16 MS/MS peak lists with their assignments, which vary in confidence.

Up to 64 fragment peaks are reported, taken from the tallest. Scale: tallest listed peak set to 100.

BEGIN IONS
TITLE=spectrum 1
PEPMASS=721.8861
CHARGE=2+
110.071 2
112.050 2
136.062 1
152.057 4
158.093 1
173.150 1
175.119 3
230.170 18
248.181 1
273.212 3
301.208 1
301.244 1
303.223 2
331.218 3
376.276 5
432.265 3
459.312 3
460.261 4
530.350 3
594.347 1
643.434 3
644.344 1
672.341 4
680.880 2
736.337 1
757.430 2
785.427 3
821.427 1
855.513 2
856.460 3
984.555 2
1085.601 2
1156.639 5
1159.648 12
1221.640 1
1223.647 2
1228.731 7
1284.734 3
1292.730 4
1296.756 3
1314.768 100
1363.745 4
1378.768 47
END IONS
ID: [TMT6plex]-TEM[Oxidation]EIAM[Oxidation]K[TMT6plex]
Reliability: medium
Next best: none found
Observed mass: 1441.758 Da
Fragment matches: 230.17 -> whole tag, 303.22 -> a1, 331.22 -> b1, 376.28 -> y1, 432.27 -> a2, 459.31 -> y2-CH4SO, 460.26 -> b2, 530.35 -> y3-CH4SO, 594.35 -> y3, 643.43 -> y4-CH4SO, 672.34 -> b4-CH4SO, 736.34 -> b4, 785.43 -> b5-CH4SO, 856.46 -> b6-CH4SO

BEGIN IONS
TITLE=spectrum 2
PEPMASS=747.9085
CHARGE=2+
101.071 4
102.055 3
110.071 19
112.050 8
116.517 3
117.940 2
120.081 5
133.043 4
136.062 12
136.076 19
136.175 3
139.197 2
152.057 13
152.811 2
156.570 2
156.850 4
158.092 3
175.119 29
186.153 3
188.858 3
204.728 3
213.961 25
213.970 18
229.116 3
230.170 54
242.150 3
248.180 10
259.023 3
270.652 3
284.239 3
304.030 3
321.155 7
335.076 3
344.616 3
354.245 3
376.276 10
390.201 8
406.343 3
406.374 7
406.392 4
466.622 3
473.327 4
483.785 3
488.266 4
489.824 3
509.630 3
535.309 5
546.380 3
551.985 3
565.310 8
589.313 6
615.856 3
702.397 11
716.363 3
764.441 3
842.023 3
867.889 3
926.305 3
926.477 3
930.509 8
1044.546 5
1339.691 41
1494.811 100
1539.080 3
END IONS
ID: [TMT6plex]-GSNTLVENLYR
Reliability: medium
Next best: none found
Observed mass: 1493.802 Da
Fragment matches: 102.06 -> imm. E, 136.08 -> imm. Y, 158.09 -> y1-NH3, 175.12 -> y1, 230.17 -> whole tag, 321.16 -> y2-NH3, 488.27 -> b3, 565.31 -> y4, 589.31 -> b4, 702.40 -> b5, 930.51 -> b7, 1044.55 -> b8, 1494.81 -> parent

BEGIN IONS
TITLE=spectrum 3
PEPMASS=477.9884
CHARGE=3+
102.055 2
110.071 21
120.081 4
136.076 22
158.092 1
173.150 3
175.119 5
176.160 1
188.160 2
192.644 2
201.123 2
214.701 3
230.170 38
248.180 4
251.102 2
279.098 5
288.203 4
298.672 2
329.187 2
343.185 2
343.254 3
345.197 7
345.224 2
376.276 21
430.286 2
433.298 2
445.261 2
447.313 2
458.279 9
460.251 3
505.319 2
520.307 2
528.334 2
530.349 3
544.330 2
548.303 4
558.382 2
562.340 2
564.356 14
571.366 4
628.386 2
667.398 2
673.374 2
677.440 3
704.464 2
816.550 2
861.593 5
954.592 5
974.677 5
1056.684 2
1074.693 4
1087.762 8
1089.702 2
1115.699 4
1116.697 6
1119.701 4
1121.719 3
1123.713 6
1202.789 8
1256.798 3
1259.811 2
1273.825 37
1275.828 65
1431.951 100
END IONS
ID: [TMT6plex]-DILGAK[TMT6plex]K[TMT6plex]
Reliability: medium
Next best: none found
Observed mass: 1430.943 Da
Fragment matches: 230.17 -> whole tag, 345.20 -> b1, 376.28 -> y1, 430.29 -> a2, 458.28 -> b2, 571.37 -> b3, 628.39 -> b4, 861.59 -> y4, 974.68 -> y5, 1056.68 -> b6, 1087.76 -> y6, 1431.95 -> parent

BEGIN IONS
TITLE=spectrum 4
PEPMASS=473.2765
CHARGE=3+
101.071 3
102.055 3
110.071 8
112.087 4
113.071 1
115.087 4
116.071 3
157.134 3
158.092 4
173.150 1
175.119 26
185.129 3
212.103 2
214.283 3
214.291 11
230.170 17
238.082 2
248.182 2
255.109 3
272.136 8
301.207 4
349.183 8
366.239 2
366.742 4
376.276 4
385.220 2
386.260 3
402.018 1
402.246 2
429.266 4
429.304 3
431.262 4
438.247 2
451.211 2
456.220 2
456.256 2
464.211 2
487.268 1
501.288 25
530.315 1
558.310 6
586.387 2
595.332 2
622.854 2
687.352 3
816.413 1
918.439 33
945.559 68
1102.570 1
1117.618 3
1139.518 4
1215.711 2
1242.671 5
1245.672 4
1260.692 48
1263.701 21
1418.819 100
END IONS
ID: [TMT6plex]-AQEEQAK[TMT6plex]R
Reliability: medium
Next best: none found
Observed mass: 1416.808 Da
Fragment matches: 101.07 -> imm. Q, 102.06 -> imm. E, 112.09 -> imm. R-NH3, 158.09 -> y1-NH3, 175.12 -> y1, 230.17 -> whole tag, 301.21 -> b1, 366.24 -> y4++, 429.27 -> b2, 530.32 -> a3, 558.31 -> b3, 586.39 -> y3-NH3, 687.35 -> b4, 1117.62 -> y7

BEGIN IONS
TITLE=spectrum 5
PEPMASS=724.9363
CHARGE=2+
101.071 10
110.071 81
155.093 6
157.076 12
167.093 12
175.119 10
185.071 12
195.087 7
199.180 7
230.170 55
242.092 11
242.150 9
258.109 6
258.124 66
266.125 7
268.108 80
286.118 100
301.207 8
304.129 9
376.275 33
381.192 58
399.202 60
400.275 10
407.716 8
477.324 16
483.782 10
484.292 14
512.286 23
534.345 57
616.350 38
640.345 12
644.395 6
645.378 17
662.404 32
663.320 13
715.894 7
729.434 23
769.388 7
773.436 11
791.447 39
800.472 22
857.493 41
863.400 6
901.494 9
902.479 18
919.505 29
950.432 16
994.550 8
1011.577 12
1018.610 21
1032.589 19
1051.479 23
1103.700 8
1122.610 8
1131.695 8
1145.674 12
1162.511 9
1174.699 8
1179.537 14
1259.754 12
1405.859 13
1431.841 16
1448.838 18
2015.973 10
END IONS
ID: none found
Observed mass: 1447.858 Da

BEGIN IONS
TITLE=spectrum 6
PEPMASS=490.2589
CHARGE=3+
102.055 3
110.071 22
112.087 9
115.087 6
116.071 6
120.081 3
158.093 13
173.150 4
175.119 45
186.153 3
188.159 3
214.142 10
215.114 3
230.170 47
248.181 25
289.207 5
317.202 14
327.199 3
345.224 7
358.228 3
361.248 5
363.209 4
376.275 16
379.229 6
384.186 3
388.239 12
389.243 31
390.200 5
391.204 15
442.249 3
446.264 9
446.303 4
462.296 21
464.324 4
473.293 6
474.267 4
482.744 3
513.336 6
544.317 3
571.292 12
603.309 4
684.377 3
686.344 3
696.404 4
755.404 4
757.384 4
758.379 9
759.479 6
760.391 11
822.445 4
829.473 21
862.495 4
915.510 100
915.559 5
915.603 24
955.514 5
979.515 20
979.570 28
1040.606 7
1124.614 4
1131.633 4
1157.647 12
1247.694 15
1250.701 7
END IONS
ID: unassigned
Observed mass: 1467.755 Da

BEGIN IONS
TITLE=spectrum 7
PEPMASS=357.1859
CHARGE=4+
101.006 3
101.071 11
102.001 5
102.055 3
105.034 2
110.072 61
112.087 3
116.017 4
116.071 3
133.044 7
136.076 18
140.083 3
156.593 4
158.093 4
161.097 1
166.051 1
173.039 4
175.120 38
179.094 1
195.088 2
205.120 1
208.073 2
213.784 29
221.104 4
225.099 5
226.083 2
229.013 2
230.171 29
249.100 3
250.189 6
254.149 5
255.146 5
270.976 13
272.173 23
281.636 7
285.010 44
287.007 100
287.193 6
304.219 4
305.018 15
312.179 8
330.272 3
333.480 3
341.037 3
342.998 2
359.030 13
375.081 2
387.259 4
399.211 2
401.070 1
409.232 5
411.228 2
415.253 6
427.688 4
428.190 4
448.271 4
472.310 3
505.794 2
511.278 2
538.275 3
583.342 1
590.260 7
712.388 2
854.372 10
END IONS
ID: no peptide assigned
Observed mass: 1424.714 Da

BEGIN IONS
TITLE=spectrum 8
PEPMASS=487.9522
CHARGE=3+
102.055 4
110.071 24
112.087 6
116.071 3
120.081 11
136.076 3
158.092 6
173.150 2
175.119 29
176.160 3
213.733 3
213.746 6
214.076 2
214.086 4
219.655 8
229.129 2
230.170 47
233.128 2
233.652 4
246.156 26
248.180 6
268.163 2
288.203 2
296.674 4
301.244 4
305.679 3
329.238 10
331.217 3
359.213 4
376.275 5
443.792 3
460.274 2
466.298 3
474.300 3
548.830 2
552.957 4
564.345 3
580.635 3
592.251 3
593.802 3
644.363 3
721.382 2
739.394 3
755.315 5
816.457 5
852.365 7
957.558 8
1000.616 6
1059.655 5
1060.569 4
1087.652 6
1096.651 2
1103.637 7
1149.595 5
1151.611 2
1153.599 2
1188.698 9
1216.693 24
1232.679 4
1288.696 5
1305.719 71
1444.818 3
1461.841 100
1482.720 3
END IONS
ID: [TMT6plex]-ELGK[TMT6plex]NSEAR
Reliability: medium
Next best: none found
Observed mass: 1460.835 Da
Fragment matches: 102.06 -> imm. E, 112.09 -> imm. R-NH3, 158.09 -> y1-NH3, 175.12 -> y1, 229.13 -> y2-NH3, 230.17 -> whole tag, 246.16 -> y2, 331.22 -> a1, 359.21 -> b1, 443.79 -> b4++, 644.36 -> b8++, 1000.62 -> b5, 1059.66 -> a6, 1087.65 -> b6, 1103.64 -> y8, 1188.70 -> a7, 1216.69 -> b7, 1461.84 -> parent

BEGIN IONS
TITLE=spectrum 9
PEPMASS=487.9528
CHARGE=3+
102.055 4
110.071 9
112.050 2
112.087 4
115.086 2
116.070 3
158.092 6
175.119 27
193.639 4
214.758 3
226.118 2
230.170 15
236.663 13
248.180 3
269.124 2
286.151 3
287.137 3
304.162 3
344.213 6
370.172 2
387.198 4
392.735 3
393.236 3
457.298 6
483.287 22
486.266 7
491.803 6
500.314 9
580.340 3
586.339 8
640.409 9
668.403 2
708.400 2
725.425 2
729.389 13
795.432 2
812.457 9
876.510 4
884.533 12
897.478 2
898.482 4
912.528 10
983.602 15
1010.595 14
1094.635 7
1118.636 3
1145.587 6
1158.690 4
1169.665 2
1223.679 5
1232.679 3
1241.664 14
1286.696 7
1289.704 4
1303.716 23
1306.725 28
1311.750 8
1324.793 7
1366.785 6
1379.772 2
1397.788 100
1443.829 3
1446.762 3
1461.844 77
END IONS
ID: [TMT6plex]-NLEQSK[TMT6plex]ER
Reliability: medium
Next best: none found
Observed mass: 1460.837 Da
Fragment matches: 102.06 -> imm. E, 112.09 -> imm. R-NH3, 158.09 -> y1-NH3, 175.12 -> y1, 230.17 -> whole tag, 286.15 -> y2-H2O, 287.14 -> y2-NH3, 304.16 -> y2, 344.21 -> b1, 457.30 -> b2, 586.34 -> b3, 876.51 -> y5, 1118.64 -> y7, 1158.69 -> b6, 1461.84 -> parent

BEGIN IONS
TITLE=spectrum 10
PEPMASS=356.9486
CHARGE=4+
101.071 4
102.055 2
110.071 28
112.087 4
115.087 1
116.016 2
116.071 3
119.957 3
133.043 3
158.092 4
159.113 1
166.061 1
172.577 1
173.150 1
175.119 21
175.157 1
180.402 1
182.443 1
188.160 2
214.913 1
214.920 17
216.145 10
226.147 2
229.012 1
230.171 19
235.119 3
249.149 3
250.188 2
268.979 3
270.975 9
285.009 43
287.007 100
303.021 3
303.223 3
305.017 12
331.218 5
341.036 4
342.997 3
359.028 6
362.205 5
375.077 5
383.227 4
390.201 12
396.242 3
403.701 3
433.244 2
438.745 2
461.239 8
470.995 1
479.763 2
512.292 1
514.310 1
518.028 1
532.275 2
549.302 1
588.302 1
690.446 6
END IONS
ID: [TMT6plex]-C[Carbamidomethyl]AAQPHTVRR
Reliability: medium
Next best: none found
Observed mass: 1423.765 Da
Fragment matches: 101.07 -> imm. Q, 110.07 -> imm. H, 112.09 -> imm. R-NH3, 133.04 -> imm. C(cam), 158.09 -> y1-NH3, 175.12 -> y1, 230.17 -> whole tag, 331.22 -> y2, 362.21 -> a1, 383.23 -> y6++, 390.20 -> b1, 433.24 -> a2, 438.75 -> y7-NH3++, 461.24 -> b2, 514.31 -> y4-NH3, 532.28 -> b3

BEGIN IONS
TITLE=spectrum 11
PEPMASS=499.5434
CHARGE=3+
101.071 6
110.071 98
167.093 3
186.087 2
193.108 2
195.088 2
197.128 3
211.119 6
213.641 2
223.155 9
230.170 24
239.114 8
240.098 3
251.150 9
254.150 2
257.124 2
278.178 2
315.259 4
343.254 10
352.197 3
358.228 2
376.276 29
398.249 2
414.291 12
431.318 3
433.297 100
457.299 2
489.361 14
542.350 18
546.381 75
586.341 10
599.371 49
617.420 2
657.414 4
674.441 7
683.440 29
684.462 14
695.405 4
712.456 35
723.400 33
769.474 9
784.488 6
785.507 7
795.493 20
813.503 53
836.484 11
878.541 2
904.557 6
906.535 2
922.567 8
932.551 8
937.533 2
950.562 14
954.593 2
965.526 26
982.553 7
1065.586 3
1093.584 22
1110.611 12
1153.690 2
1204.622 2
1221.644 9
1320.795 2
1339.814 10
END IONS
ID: no peptide assigned
Observed mass: 1495.608 Da

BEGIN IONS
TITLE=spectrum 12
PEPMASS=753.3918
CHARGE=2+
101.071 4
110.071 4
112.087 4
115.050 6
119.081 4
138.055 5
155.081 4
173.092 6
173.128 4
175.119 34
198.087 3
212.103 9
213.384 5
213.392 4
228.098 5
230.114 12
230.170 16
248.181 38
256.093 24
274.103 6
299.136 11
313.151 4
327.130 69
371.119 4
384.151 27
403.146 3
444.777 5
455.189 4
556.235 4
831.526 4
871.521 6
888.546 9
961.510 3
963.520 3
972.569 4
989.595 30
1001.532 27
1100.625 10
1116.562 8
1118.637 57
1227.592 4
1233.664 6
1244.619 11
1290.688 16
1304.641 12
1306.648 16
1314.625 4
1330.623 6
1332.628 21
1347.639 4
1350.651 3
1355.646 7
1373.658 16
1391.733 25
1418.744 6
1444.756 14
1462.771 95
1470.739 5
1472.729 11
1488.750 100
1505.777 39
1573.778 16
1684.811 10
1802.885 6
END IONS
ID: no reliable match
Observed mass: 1504.769 Da

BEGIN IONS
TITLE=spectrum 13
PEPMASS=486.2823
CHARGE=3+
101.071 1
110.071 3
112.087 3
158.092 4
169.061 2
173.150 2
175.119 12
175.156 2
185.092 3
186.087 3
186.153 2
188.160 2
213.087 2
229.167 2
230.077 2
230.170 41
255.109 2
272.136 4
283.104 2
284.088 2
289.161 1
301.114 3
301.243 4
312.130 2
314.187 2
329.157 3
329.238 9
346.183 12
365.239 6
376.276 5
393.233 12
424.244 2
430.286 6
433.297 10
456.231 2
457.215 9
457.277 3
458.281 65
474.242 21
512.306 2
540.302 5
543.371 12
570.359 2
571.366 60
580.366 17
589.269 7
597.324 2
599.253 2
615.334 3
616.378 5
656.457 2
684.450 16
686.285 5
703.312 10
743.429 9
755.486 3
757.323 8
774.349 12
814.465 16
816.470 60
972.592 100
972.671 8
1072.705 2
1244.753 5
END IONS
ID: no confident match
Observed mass: 1455.825 Da

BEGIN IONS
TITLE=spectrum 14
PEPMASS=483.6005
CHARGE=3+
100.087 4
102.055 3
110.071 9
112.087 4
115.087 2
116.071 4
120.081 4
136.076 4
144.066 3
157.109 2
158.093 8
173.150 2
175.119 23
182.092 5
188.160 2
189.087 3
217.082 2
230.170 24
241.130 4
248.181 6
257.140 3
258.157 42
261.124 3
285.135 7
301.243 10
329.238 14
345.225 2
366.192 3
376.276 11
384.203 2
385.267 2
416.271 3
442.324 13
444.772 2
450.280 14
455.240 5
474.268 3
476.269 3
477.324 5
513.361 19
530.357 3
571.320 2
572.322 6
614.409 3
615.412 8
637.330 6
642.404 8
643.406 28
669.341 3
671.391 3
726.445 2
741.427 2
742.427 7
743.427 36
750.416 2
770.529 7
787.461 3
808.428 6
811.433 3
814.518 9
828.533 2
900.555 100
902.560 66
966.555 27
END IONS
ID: unknown
Observed mass: 1447.780 Da

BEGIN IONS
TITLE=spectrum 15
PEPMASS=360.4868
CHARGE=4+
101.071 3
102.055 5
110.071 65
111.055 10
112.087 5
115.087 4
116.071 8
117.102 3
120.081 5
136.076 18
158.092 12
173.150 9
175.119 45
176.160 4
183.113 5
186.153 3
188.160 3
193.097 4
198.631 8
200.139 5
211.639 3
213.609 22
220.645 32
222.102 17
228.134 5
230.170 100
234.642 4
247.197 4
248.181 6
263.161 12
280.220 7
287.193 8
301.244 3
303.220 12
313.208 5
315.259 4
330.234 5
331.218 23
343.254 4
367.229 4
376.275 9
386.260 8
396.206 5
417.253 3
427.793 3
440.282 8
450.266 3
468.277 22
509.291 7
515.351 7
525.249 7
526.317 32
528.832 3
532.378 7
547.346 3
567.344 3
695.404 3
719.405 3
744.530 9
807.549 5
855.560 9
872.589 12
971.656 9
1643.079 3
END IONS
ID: [TMT6plex]-THVQVIK[TMT6plex]R
Reliability: fairly high
Next best: none found
Calculated monoisotopic mass: 1437.9186 Da; Protein match: Histone deacetylase 7 (HDAC7, Q8WUI4); Observed mass: 1437.918 Da
Fragment matches: 101.07 -> imm. Q, 110.07 -> imm. H, 112.09 -> imm. R-NH3, 158.09 -> y1-NH3, 175.12 -> y1, 230.17 -> whole tag, 234.64 -> b2++, 303.22 -> a1, 331.22 -> b1, 440.28 -> a2, 450.27 -> b2-H2O, 468.28 -> b2, 515.35 -> y2-NH3, 532.38 -> y2, 567.34 -> b3, 695.40 -> b4, 744.53 -> y4, 855.56 -> y5-NH3, 872.59 -> y5, 971.66 -> y6

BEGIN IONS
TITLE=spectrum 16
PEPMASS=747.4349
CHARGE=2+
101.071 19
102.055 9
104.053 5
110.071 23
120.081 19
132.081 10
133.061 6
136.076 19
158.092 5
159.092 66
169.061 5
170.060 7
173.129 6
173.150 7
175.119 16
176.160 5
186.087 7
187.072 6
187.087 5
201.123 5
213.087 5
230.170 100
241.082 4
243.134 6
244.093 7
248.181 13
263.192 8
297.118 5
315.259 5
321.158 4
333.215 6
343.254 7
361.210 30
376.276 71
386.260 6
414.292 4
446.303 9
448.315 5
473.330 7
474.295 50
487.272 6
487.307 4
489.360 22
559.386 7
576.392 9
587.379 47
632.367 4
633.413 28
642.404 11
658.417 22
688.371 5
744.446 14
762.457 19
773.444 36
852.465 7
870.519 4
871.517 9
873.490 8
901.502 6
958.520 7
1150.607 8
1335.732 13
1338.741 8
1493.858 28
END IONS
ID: no peptide assigned
Observed mass: 1492.855 Da

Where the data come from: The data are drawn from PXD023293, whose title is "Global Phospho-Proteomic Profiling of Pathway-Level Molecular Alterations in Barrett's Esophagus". Organism(s): Homo sapiens. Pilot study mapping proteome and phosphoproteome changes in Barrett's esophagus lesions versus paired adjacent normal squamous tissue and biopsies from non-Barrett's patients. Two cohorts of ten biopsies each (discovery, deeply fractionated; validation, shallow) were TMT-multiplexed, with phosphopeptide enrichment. Peptides were produced with trypsin as the protease. The mass spectrometer was Q Exactive HF-X. Processing: isotope clusters collapsed and converted to charge 1; other peaks left as measured.